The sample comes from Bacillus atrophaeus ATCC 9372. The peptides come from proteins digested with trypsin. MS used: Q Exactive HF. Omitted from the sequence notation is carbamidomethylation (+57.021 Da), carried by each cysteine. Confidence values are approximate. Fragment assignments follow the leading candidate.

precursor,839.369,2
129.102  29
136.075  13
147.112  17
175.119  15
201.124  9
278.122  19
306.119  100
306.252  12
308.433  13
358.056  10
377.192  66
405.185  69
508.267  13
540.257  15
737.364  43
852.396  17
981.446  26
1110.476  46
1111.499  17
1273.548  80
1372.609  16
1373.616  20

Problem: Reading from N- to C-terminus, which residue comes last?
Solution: R, arginine.

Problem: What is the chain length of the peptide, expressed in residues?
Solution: 14 amino acid residues.

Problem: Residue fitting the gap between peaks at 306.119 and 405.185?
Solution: With a residue mass of 99.068, valine (V) matches the gap of 99.066.

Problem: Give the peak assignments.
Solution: 136.075 = imm Y | 175.119 = y1+ | 278.122 = a3+ | 306.119 = b3+ | 377.192 = a4+ | 405.185 = b4+ | 508.267 = y3+ | 737.364 = y6+ | 852.396 = y7+ | 981.446 = y8+ | 1110.476 = y9+ | 1273.548 = y10+ | 1372.609 = y11+ | 1373.616 = y11+ isotope

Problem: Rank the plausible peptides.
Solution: [Gln->pyro-Glu]-QGHVYEEDGATWFR (secure)

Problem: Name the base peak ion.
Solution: At m/z 306.119 the ion is b3+, which denotes the first 3 residues (QGH), charge 1+.

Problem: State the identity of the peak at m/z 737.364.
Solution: Assignment for m/z 737.364: y6+, i.e. the last 6 residues (GATWFR), charge 1+.

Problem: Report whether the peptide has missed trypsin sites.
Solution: Count: 0.

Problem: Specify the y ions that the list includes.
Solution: y1, y3, y6, y7, y8, y9, y10 and y11.